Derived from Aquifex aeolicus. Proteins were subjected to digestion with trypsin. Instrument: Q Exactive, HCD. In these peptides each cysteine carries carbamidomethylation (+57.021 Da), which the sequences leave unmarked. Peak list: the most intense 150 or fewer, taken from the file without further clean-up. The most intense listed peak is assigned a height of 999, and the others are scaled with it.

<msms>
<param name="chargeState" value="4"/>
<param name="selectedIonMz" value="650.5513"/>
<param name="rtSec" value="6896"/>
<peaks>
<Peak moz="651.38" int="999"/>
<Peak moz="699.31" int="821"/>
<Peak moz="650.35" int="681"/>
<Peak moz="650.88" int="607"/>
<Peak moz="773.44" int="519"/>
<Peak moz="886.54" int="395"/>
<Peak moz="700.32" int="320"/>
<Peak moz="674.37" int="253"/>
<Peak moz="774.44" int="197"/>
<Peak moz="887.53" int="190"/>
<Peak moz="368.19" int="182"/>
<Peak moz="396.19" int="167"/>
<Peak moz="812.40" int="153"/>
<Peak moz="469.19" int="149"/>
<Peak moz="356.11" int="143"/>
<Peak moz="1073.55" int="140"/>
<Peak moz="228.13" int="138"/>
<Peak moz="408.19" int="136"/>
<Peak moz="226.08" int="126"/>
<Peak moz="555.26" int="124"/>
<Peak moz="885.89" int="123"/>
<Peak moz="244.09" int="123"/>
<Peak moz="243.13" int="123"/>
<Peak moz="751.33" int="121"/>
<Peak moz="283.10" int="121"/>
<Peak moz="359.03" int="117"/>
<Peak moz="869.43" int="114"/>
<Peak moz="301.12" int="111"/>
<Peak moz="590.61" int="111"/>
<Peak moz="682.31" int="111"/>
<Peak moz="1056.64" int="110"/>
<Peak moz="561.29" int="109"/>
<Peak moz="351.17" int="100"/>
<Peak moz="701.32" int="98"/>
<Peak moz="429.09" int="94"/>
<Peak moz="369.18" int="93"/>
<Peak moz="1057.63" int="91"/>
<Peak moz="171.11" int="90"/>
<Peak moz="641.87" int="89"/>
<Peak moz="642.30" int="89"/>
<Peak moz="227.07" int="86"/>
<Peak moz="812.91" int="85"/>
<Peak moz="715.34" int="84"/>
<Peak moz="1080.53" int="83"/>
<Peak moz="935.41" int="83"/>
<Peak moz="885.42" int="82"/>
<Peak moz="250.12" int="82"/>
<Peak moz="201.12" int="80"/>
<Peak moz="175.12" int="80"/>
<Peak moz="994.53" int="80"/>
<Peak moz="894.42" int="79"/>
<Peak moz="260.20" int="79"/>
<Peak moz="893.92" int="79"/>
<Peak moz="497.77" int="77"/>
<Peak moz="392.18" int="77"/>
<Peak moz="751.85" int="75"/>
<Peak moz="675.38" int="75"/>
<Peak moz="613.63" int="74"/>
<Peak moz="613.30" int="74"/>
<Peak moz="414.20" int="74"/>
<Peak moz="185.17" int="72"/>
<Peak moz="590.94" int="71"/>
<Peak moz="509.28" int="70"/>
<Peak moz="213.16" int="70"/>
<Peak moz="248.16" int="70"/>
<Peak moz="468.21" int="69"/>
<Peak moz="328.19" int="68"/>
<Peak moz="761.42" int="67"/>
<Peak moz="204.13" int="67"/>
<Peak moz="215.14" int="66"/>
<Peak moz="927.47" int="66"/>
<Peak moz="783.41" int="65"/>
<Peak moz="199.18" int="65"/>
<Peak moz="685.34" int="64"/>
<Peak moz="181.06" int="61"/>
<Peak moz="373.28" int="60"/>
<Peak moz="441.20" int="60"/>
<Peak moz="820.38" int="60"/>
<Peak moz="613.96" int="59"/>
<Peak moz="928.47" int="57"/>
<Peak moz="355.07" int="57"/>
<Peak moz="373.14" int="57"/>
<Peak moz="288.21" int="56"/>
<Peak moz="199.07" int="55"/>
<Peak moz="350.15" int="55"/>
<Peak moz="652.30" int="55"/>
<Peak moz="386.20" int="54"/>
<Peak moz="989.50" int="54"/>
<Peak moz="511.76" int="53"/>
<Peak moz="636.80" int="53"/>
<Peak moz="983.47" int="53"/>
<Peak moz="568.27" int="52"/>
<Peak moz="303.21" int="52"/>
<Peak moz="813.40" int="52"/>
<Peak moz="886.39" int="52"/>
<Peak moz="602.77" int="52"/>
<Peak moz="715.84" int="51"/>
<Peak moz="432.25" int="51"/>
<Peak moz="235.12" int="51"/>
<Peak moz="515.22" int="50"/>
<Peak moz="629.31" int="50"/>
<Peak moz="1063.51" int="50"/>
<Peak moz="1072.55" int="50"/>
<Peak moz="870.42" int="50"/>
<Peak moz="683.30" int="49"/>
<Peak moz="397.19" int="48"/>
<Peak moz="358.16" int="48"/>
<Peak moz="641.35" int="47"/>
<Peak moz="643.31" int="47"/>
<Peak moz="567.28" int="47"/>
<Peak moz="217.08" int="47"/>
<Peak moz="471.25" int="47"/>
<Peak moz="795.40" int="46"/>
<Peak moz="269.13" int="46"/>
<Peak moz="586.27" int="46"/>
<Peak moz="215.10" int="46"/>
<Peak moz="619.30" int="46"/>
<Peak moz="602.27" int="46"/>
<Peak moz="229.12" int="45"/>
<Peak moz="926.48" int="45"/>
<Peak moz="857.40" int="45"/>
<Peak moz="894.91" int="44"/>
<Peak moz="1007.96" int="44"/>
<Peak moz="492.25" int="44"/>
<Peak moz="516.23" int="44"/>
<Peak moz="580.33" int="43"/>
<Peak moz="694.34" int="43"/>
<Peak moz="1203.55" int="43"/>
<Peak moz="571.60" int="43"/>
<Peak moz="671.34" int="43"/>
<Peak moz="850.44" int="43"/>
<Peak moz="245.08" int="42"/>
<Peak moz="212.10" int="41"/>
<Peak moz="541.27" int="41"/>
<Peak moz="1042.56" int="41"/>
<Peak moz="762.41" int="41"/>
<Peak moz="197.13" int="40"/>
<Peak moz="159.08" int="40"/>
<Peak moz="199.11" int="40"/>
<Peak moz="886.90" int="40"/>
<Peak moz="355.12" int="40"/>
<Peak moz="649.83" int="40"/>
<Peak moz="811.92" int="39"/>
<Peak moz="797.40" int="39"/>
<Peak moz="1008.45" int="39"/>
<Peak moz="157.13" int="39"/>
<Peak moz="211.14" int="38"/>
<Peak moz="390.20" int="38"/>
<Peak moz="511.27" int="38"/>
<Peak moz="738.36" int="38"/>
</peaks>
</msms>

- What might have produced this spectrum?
  QDELVDLYGHPHDPNGIGSFCTK
ID confidence: 99%
Also possible: none close

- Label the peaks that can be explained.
  226.08  b2-18
227.07  b2-17
228.13  int GIG
244.09  b2
248.16  y2
269.13  y4-18^2
328.19  int LVD
350.15  int PHD
355.12  b3-18
356.11  b3-17
373.14  b3
392.18  int DLY
408.19  y3
468.21  b4-18
469.19  b4-17
492.25  y9^2
555.26  y4
567.28  b5-18
568.27  b5-17
642.30  y5
643.31  y5+i
682.31  b19^3
683.30  b6-17
699.31  y6
700.32  y6+i
701.32  y6+2i
715.34  y13^2
715.84  y13^2+i
751.33  b13-18^2
795.40  b7-18
812.40  y7
813.40  y7+i
857.40  b15-17^2
869.43  y8
885.42  b16-18^2
885.89  b16-17^2
886.39  b16-17^2+i
886.90  b16-17^2+2i
893.92  y16^2
894.42  y16^2+i
983.47  y9
1007.96  y18^2
1080.53  y10
Likely also present: ENGLIVIEEVGK, charge 2, m/z 650.36; its peaks: y2 204.13, b3 301.12, b4 414.20, y5 561.29, y6 674.37, y7 773.44